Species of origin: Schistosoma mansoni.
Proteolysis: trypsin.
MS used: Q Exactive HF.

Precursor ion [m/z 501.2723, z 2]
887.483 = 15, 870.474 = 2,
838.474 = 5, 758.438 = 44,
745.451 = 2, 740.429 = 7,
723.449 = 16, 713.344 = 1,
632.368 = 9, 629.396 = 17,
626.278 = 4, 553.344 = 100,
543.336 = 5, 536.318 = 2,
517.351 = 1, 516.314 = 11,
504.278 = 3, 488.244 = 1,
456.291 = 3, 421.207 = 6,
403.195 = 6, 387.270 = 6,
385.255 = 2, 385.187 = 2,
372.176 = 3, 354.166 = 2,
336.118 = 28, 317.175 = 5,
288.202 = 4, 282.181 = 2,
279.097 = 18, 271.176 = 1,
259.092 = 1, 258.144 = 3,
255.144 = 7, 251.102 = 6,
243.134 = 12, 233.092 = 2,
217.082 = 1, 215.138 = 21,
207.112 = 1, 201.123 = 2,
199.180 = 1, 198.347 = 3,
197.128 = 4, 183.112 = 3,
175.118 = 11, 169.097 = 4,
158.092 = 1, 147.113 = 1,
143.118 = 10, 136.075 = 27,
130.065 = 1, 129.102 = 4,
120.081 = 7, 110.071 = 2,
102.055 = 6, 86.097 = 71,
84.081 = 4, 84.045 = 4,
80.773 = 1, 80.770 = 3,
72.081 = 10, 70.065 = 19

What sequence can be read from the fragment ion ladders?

Precursor record: m/z 501.2723 | charge 2+ | neutral mass 1000.530 Da.

y ladder from the C-terminus, baseline water + proton = 19.018:
y1 175.118: +156.100 = R
y3 385.255: +210.137 = maybe L/I + P; order not shown
y4 456.291: +71.036 = A
y5 553.344: +97.053 = P
y7 723.449: +170.105 = maybe A + V, or G + L/I; order not shown
y8 838.474: +115.025 = D
Subtracting the last y ion from MH+: 163.06 = Y

b series, read from the N-terminus, starting from a proton (1.007):
b2 279.097: +278.090 = maybe D + Y, or F + M, or M + M(+15.99); order not shown
b3 336.118: +57.021 = G

Across the two ladders, b 336.118 to the complement of y 553.344: 113.08 = L/I

Reading, N- to C-terminus: YDGLPA{210.137}R (unresolved stretches are given as masses). Read L as L or I.

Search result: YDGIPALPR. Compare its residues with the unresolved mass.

210.137: LP, 210.137 by calculation
Its calculated mass is 1000.534 Da, and the precursor gives 1000.530.

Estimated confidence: very high, 99%
Peak labels: [(553.344, "y5+"), (86.097, "imm L/I"), (336.118, "b3+"), (136.075, "imm Y"), (70.065, "imm P"), (279.097, "b2+"), (723.449, "y7+"), (175.118, "y1+"), (255.144, "y2-NH3+"), (251.102, "a2+"), (838.474, "y8+"), (169.097, "internal PA"), (456.291, "y4+"), (536.318, "y5-NH3+"), (282.181, "internal IPA"), (385.255, "y3+"), (158.092, "y1-NH3+")]
Likely also present: LEELEVLR/2 at m/z 500.79, with b2+ 243.134, y2+ 288.202, b3+ 372.176, y3+ 387.270, y4+ 516.314, y5+ 629.396, y6+ 758.438, y7+ 887.483